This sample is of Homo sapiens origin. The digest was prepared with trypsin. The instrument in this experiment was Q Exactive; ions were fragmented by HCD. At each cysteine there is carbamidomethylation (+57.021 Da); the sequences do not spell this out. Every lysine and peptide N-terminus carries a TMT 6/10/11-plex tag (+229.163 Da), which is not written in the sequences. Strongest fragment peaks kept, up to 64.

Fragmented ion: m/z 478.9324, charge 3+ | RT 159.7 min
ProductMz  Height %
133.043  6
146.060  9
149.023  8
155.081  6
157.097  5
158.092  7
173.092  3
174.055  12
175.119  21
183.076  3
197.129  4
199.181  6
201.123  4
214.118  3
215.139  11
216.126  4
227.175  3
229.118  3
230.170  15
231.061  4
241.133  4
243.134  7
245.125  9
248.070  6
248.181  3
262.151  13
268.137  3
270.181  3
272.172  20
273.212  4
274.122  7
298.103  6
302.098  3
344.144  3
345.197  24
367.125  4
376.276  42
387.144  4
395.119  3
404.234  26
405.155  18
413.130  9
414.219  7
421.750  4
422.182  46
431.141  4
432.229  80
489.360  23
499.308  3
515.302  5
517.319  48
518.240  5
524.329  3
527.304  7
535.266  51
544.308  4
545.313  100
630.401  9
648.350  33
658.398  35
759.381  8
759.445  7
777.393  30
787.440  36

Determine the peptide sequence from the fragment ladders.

For the precursor at m/z 478.9324 in charge state 3+, the neutral mass is 1433.775 Da.

y ladder, starting at 19.018 for water plus a proton, read from the C-terminus:
y1 175.119: +156.101 = R
y2 262.151: +87.032 = S
y3 422.182: +160.031 = C(+57.02)
y4 535.266: +113.084 = L/I
y5 648.350: +113.084 = L/I
y6 777.393: +129.043 = E
Intact peptide (MH+) less the final y ion: 657.39 = unidentified residues

b series read N-terminus first; origin at a proton (1.007):
b1 345.197: +344.190 = D with the terminal +229.16
b2 432.229: +87.032 = S
b3 545.313: +113.084 = L/I
b4 658.398: +113.085 = L/I
b5 787.440: +129.042 = E

The assignment is DSLIEIICSR, and calculation gives its mass as 1433.775 Da. These steps cannot tell L from I.

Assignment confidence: firm
Fragment assignments:
133.043,immonium C(cam)
158.092,y1-17
175.119,y1
199.181,LI-28 internal
201.123,SL internal
215.139,IE-28 internal
227.175,LI internal
230.170,intact tag
243.134,IE internal
245.125,y2-17
248.070,CS internal
262.151,y2
268.137,y4^2+
274.122,IC internal
345.197,b1
404.234,a2
405.155,y3-17
414.219,b2-18
422.182,y3
432.229,b2
517.319,a3
518.240,y4-17
527.304,b3-18
535.266,y4
545.313,b3
630.401,a4
648.350,y5
658.398,b4
759.381,y6-18
759.445,a5
777.393,y6
787.440,b5